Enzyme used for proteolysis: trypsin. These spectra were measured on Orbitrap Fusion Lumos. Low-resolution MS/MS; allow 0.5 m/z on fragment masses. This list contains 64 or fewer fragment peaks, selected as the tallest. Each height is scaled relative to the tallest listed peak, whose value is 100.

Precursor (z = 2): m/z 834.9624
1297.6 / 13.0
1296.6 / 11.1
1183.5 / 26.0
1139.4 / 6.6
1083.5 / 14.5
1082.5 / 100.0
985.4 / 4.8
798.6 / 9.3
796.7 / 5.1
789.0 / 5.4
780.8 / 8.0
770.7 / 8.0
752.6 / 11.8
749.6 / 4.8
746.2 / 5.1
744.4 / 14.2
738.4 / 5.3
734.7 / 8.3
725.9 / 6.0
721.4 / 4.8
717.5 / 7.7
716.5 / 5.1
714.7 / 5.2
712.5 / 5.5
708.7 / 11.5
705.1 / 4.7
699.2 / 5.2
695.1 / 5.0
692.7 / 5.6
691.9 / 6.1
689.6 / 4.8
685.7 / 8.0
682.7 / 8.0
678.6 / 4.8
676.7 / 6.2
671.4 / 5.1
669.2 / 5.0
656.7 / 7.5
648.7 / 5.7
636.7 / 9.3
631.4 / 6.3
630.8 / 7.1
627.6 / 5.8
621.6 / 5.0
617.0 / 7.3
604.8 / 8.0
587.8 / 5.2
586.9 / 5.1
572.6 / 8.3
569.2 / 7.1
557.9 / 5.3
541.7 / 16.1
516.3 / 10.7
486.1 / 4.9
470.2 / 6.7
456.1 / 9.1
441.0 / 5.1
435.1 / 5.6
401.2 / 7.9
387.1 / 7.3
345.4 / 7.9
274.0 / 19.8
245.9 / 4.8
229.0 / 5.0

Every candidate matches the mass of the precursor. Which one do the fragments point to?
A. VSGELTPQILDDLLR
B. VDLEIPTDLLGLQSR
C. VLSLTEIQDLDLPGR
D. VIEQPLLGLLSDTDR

Answer: A (VSGELTPQILDDLLR).

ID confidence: 99%
Marked peaks: 1082.5 y9, 1183.5 y10, 541.7 y9²⁺, 1083.5 y9 isotope, 744.4 y6, 1296.6 y11, 516.3 y4, 401.2 y3, 569.2 b6-H2O, 631.4 y5, 486.1 b5, 985.4 y8